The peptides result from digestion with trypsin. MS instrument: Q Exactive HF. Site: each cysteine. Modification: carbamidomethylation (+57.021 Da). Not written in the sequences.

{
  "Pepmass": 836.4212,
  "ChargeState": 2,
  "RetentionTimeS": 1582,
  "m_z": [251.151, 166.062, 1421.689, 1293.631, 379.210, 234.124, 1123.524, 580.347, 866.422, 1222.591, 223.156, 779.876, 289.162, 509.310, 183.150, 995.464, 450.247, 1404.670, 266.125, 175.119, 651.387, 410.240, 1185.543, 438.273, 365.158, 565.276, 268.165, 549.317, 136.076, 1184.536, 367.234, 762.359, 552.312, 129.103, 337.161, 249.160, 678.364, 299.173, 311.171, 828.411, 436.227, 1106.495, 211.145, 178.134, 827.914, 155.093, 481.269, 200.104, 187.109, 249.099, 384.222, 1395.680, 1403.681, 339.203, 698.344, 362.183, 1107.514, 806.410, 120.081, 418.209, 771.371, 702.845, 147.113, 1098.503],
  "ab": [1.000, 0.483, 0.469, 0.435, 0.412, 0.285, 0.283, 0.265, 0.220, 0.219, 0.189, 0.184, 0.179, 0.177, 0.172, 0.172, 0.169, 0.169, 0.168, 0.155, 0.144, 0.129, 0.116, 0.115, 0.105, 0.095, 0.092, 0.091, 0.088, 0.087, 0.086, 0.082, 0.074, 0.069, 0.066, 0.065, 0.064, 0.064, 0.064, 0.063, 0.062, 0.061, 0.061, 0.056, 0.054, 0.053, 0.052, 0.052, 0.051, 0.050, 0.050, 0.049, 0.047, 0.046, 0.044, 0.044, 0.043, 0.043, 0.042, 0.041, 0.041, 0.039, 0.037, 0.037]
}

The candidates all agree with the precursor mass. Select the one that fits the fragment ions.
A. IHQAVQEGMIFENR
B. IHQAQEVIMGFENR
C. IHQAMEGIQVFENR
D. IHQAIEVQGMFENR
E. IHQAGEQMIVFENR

Answer: A

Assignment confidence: very high, 99%
Peak labels: 175.119 [y1] | 289.162 [y2] | 418.209 [y3] | 565.276 [y4] | 678.364 [y5] | 866.422 [y7] | 995.464 [y8] | 1123.524 [y9] | 1222.591 [y10] | 1293.631 [y11] | 1421.689 [y12] | 779.876 [y13(2+)] | 251.151 [b2] | 379.210 [b3] | 450.247 [b4] | 549.317 [b5] | 1106.495 [y9-NH3] | 1403.681 [y12-H2O] | 1404.670 [y12-NH3] | 771.371 [y13-NH3(2+)] | 362.183 [b3-NH3] | 223.156 [a2] | 827.914 [prec-NH3(2+)] | 200.104 [internal-QA] | 266.125 [internal-HQ] | 299.173 [internal-QAV] | 337.161 [internal-HQA] | 120.081 [immonium F] | 828.411 [prec-NH3(2+)+i]